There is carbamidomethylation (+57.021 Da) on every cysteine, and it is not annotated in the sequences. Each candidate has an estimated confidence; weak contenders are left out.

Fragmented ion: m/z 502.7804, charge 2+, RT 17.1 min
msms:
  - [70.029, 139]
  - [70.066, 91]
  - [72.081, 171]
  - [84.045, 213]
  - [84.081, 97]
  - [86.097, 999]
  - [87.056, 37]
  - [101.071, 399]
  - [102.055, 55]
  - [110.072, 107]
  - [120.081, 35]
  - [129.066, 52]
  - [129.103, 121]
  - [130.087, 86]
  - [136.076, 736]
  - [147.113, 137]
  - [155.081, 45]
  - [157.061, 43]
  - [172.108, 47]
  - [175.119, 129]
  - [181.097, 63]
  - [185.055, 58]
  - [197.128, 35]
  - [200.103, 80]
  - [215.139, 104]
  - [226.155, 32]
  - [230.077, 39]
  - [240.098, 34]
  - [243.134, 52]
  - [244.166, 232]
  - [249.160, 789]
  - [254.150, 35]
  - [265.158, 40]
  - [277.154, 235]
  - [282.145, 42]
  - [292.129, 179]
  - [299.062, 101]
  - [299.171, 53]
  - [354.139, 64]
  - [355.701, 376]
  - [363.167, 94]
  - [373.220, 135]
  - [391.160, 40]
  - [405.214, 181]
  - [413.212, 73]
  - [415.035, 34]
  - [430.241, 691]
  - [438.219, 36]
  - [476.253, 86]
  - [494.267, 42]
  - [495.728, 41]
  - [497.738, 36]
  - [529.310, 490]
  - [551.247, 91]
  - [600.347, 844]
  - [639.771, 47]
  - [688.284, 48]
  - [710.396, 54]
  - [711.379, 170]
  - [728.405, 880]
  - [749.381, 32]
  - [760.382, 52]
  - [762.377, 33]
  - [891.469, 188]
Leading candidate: IYQAVGPTR
Conf.: confident, 99%
Modified residues: none; Chemical formula: C45H73N13O13; Error: +1.2 ppm; Intensity explained: 79%; Cleavages seen: 7 of 8; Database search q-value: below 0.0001; From protein: NADH dehydrogenase [ubiquinone] 1 alpha subcomplex subunit 9, mitochondrial (NEZAVI_LOCUS4084, A0A9P0H4D5); Neutral mass: 1003.546 Da; Order not fixed by the main ion series: P7-T8
Peak labels: 70.066 imm. P, 72.081 imm. V, 84.045 imm. Q-17, 86.097 imm. L/I, 101.071 imm. Q, 136.076 imm. Y, 155.081 int. GP, 172.108 int. QA-28, 175.119 y1, 200.103 int. QA, 249.160 a2, 254.150 int. VGP, 265.158 y5^2, 277.154 b2, 292.129 int. YQ, 299.171 int. QAV, 355.701 y7-18^2, 363.167 int. YQA, 373.220 y3, 405.214 b3, 413.212 y4-17, 430.241 y4, 476.253 b4, 494.267 prec-17^2, 529.310 y5, 600.347 y6, 710.396 y7-18, 711.379 b7-18, 728.405 y7, 891.469 y8

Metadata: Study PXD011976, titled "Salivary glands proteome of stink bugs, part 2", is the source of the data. Sample: Nezara viridula. Conditions of this sample: material: salivary glands; sex and stage: mature female; extract: soluble protein extract, trypsin digest. Protease used: trypsin. Acquisition was done on Q Exactive Plus.